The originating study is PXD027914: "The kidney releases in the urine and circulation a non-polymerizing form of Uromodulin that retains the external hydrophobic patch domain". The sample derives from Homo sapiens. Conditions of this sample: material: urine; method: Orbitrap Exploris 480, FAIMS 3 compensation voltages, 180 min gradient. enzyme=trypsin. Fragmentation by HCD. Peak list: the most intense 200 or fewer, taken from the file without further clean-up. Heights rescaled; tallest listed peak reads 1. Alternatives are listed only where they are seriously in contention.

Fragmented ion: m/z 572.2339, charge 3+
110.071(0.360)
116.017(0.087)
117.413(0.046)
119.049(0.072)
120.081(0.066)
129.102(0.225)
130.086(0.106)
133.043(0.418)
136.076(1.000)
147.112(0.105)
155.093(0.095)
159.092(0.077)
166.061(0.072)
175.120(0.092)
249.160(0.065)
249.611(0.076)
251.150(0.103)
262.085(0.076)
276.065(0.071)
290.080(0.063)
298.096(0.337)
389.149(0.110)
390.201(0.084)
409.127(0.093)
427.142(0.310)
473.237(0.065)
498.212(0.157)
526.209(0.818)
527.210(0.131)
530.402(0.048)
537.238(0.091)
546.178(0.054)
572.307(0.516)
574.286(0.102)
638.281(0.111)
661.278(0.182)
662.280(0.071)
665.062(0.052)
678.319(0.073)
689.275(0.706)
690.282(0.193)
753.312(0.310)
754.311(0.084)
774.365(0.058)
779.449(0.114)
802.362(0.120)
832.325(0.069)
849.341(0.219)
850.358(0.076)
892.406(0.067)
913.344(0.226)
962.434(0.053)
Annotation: y1 +K = 147.112, y3 +NE = 390.201, y4 +M[+15.9949] = 537.238, y5 +T = 638.281, y6 +D = 753.312, y7 +C[+57.0215] = 913.344, b2 +HC[+57.0215] = 298.096, b3 +E = 427.142, b4 +V = 526.209, b5 +Y = 689.275, b6 +L = 802.362, y1-H2O = 129.102, y1-NH3 = 130.086, y4-CH4SO = 473.237, y5-CH4SO = 574.286, y7-CH4SO = 849.341, y8-CH4SO = 962.434, b3-H2O = 409.127, a4 = 498.212, a5 = 661.278, a6 = 774.365, M[+15.9949]N internal = 262.085, C[+57.0215]D internal = 276.065, C[+57.0215]E internal = 290.080, C[+57.0215]EV internal = 389.149, immonium H = 110.071, immonium C(cam) = 133.043, immonium Y = 136.076, b4 iso1 = 527.210, a5 iso1 = 662.280, b5 iso1 = 690.282, y6 iso1 = 754.311
Candidate: HC[+57.0215]EVYLC[+57.0215]DTM[+15.9949]NEK (prob. 99%)
Modified residues: carbamidomethylation on C2, carbamidomethylation on C7 and oxidation on M10
Elemental formula: C69H107N19O26S3
Calculated monoisotopic mass: 1713.6797 Da
Cleavages seen: 10 of 12
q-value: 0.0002
Source protein: Uromodulin (UMOD, P07911)
Location: 565-577
Species: Homo sapiens